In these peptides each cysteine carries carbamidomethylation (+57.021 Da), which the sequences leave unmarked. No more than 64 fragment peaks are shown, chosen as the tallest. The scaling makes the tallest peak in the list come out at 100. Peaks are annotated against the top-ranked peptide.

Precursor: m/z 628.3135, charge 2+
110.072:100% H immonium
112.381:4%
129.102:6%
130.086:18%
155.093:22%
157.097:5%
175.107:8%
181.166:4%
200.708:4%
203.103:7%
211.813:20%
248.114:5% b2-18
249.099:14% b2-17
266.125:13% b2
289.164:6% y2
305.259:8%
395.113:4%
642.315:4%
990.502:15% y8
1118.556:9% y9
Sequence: HQTMLINENR
ID confidence: very likely, 90%
Calculated monoisotopic mass: 1254.6139 Da; Precursor error: -1.2 ppm; Explained intensity: 59%; Bonds covered: 3 of 9; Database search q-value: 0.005; Order taken from the database: T3-E8, N9-R10

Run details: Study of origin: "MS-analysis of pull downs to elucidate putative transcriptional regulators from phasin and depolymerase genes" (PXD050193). The sample is from Cupriavidus necator H16. Cleavage enzyme: trypsin. Spectra were acquired on Q Exactive HF. Fragment peaks have been charge-reduced to 1+ wherever their charge could be determined.